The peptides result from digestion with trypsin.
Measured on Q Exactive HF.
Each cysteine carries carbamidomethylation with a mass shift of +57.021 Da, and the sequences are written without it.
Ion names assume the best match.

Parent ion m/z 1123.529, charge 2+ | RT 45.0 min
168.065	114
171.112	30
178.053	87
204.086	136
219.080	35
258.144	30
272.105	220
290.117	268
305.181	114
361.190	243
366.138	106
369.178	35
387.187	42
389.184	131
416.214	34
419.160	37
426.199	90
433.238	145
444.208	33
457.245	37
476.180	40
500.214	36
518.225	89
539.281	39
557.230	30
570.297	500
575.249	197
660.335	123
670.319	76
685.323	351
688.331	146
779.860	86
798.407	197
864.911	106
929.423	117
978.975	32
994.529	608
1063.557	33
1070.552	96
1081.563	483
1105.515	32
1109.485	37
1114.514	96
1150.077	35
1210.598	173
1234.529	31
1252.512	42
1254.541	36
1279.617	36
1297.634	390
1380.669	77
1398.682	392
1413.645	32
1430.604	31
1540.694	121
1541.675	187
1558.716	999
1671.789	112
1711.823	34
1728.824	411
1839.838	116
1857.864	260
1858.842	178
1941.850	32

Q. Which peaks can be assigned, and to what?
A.
| m/z | ion |
|---|---|
| 171.112 | int. AV |
| 219.080 | b2 |
| 258.144 | int. SAV |
| 272.105 | b3-H2O |
| 290.117 | b3 |
| 305.181 | y3 |
| 361.190 | a4 |
| 387.187 | int. SAVE |
| 389.184 | b4 |
| 416.214 | y4-NH3 |
| 433.238 | y4 |
| 500.214 | b5-H2O |
| 518.225 | b5 |
| 557.230 | b6-H2O |
| 570.297 | y5 |
| 575.249 | b6 |
| 660.335 | a7 |
| 670.319 | b7-H2O |
| 685.323 | y6 |
| 688.331 | b7 |
| 779.860 | y14(2+) |
| 798.407 | y7 |
| 864.911 | y16(2+) |
| 929.423 | y17(2+) |
| 978.975 | y18(2+) |
| 994.529 | y9 |
| 1063.557 | y10-H2O |
| 1081.563 | y10 |
| 1114.514 | precursor-H2O(2+) |
| 1210.598 | y11 |
| 1252.512 | b12 |
| 1279.617 | y12-H2O |
| 1297.634 | y12 |
| 1380.669 | y13-H2O |
| 1398.682 | y13 |
| 1430.604 | b14-H2O |
| 1540.694 | y14-H2O |
| 1541.675 | y14-NH3 |
| 1558.716 | y14 |
| 1671.789 | y15 |
| 1728.824 | y16 |
| 1839.838 | y17-H2O |
| 1857.864 | y17 |
| 1941.850 | b18 |

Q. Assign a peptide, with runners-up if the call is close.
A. MSAVEGICTSESPVIDHQGTK
Est. probability: 0.99
Next best: none

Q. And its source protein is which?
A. Complement C5 (C5, P01031), residues 859 to 879.

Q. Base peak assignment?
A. For m/z 1558.716, the assignment is y14: the last 14 residues (CTSESPVIDHQGTK), charge 1+.

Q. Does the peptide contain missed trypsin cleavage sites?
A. There are none.